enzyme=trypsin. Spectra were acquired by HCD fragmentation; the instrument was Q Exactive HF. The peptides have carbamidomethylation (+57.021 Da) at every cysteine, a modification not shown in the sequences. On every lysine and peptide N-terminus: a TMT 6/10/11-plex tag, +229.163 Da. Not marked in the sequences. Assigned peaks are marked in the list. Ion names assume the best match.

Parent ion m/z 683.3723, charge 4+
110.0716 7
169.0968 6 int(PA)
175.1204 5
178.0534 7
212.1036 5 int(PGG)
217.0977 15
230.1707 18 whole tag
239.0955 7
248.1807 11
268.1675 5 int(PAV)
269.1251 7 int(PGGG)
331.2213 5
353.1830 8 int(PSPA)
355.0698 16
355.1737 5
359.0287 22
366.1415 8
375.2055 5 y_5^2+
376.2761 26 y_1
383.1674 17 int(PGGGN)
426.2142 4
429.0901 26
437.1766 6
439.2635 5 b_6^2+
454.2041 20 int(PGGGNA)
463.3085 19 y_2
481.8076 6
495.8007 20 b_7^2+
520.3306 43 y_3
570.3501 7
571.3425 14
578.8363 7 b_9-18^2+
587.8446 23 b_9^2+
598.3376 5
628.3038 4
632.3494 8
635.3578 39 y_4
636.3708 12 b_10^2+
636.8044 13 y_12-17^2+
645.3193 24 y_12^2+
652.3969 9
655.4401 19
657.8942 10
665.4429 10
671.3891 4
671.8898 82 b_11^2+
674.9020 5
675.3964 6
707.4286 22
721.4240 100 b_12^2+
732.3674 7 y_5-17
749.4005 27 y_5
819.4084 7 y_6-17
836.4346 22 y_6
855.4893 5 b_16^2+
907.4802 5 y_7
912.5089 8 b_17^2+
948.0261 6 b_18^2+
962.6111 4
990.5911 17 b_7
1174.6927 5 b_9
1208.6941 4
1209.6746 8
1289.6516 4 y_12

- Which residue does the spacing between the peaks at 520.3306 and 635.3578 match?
  The distance between the peaks is 115.0272, which fits the residue mass of asparagine (N) with deamidation, 115.0269.

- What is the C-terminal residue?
  Lysine, K.

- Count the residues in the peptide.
  A total of 24 residues.

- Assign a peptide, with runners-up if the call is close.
  RPAEPPLPSPAVPGGGNASNN(deam)GSK
Match probability: 0.99
Close rivals: none in contention

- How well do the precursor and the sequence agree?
  theoretical_mz=683.3698; error=+3.6 ppm.

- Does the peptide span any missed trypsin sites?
  There are none.

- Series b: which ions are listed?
  b6, b7, b9, b10, b11, b12, b16, b17 and b18.

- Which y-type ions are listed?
  y1, y2, y3, y4, y5, y6, y7 and y12.